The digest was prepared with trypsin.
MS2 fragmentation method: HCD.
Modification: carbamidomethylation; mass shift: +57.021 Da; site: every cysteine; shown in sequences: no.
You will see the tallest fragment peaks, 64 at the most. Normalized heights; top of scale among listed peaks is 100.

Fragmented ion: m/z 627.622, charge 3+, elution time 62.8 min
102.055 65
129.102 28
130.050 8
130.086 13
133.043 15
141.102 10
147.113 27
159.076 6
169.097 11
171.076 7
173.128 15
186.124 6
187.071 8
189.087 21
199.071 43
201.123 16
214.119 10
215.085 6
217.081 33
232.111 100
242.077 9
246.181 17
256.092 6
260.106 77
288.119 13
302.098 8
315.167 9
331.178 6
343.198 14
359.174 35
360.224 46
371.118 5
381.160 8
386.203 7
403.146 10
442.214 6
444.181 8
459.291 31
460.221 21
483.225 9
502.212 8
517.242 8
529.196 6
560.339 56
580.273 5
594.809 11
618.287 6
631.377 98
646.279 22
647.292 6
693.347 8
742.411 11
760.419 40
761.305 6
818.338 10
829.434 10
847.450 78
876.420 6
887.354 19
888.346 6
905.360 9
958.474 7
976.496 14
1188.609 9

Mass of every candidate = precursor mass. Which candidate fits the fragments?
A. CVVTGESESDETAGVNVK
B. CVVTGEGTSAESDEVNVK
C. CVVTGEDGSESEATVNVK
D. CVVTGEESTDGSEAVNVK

Answer: C
Number of matched b and y ions: 10 for A, 10 for B, 18 for C and 10 for D.

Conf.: confident, 99%
Peak annotations:
m/z 102.055: immonium E
m/z 129.102: y1-H2O
m/z 130.086: y1-NH3
m/z 133.043: a1
m/z 147.113: y1
m/z 159.076: int(TG)
m/z 173.128: int(VT-CO)
m/z 186.124: int(VN-CO)
m/z 187.071: int(GE)
m/z 189.087: int(SE-CO)
m/z 199.071: int(SE-H2O)
m/z 201.123: int(VT)
m/z 214.119: int(VN)
m/z 217.081: int(SE)
m/z 232.111: a2
m/z 246.181: y2
m/z 260.106: b2
m/z 288.119: int(TGE)
m/z 302.098: int(GED)
m/z 315.167: int(TVN)
m/z 331.178: a3
m/z 343.198: y3-NH3
m/z 359.174: b3
m/z 360.224: y3
m/z 386.203: int(ATVN)
m/z 403.146: int(TGED)
m/z 442.214: b4-H2O
m/z 459.291: y4
m/z 460.221: b4
m/z 517.242: b5
m/z 560.339: y5
m/z 618.287: y12^2
m/z 631.377: y6
m/z 646.279: b6
m/z 742.411: y7-H2O
m/z 760.419: y7
m/z 761.305: b7
m/z 818.338: b8
m/z 829.434: y8-H2O
m/z 847.450: y8
m/z 887.354: b9-H2O
m/z 905.360: b9
m/z 958.474: y9-H2O
m/z 976.496: y9